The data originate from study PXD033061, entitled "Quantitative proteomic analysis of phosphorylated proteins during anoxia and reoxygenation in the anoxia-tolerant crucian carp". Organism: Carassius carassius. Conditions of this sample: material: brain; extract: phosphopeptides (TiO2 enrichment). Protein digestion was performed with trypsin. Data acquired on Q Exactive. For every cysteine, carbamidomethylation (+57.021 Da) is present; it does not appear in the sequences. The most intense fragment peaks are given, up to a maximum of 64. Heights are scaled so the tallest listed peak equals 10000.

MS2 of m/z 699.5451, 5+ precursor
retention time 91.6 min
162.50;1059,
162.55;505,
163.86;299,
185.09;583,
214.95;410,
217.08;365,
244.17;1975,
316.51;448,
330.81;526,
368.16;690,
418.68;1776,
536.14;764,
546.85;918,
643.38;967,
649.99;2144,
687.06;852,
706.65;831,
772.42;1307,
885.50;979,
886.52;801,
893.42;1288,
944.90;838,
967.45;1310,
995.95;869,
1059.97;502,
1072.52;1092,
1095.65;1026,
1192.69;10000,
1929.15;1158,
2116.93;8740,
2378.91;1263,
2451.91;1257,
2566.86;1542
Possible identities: {"TEHIHGIFHFHTEDTEGEPSPPILEGTIQPK": "good"}
PTMs: none; Formula: C157H233N41O50; Explained intensity: 34%; Bonds covered: 7 of 30; Stretches of unproven order: T1-H3, I4-E18, P19-S20, P21-I23, G26-Q29, P30-K31
Fragment matches:
- 1192.69: y11
- 244.17: y2
- 772.42: y7
- 885.50: y8
- 643.38: y6
- 706.65: b18 3+
- 368.16: b3